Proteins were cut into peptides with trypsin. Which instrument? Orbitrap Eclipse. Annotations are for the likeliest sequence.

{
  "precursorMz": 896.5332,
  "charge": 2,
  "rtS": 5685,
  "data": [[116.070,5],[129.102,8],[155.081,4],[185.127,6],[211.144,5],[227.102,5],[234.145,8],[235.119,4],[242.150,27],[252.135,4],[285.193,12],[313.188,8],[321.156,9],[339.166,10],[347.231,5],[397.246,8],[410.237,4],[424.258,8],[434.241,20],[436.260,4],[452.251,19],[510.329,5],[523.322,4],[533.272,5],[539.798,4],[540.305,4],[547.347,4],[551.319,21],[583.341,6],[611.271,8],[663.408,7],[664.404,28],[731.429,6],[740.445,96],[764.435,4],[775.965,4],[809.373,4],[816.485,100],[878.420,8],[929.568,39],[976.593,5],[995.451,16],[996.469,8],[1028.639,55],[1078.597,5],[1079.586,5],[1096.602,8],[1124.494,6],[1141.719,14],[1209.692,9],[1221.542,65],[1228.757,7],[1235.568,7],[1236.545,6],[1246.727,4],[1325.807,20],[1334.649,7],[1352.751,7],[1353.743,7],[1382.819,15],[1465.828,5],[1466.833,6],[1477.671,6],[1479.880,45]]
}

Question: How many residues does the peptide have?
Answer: It contains 19 residues.

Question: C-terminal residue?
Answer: It is lysine (K).

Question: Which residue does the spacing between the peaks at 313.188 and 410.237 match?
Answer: That is a gap of 97.049, so it matches proline (P) (residue mass 97.053).

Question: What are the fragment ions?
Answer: y2 +SK = 234.145; y3 +L = 347.231; y5 +SL = 547.347; y8 +PAT = 816.485; y9 +I = 929.568; y10 +V = 1028.639; y11 +I = 1141.719; y12 +S = 1228.757; y13 +P = 1325.807; y13++ = 663.408; y14 +G = 1382.819; y15 +P = 1479.880; y15++ = 740.445; y16++ +A = 775.965; b2 +LA = 185.127; b3 +G = 242.150; b4 +A = 313.188; b5 +P = 410.237; b9 = 764.435; b11 +VI = 976.593; y1-H2O = 129.102; a4 = 285.193; internal PG = 155.081; internal IP = 211.144; internal PGP = 252.135; internal PGPS = 339.166; internal PSIV = 397.246; internal PGPSI = 452.251; internal PSIVI = 510.329; internal PGPSIV = 551.319

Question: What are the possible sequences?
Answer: LAGAPGPSIVIPATSLLSK, 99%

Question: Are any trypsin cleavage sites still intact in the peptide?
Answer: No site was missed.